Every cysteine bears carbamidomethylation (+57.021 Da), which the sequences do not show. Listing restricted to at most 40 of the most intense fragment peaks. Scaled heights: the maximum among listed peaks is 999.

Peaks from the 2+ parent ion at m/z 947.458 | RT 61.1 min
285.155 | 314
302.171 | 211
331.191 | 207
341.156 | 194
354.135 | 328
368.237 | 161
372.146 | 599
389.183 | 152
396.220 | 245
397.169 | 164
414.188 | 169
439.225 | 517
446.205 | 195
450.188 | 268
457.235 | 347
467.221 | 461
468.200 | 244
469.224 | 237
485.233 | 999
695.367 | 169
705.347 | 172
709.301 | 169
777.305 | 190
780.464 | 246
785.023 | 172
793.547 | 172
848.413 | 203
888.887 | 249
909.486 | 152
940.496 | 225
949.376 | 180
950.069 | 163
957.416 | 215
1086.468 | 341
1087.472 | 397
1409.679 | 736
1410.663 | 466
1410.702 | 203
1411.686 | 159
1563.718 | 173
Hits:
- EANGLPLIESNYFDPSK (confidence 90%)
Modified residues: none
Calculated monoisotopic mass: 1892.9156 Da
Bond coverage: 6 of 16
Measured neutral mass: 1892.901 Da
Order not fixed by the main ion series: E1-G4, P6-L7, S10-D14, P15-K17
Fragment ions: 285.155 (internal NGL), 331.191 (y3), 354.135 (b4-H2O), 372.146 (b4), 457.235 (a5), 467.221 (b5-H2O), 468.200 (b5-NH3), 485.233 (b5), 695.367 (b7), 705.347 (y12++), 957.416 (y8), 1086.468 (y9), 1087.472 (y9 13C), 1409.679 (y12), 1563.718 (b14)

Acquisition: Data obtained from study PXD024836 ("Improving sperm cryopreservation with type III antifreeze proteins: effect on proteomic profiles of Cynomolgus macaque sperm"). Recorded for this sample: organism: Macaca fascicularis; material: sperm. Enzyme used for proteolysis: trypsin. The mass spectrometer was timsTOF Pro.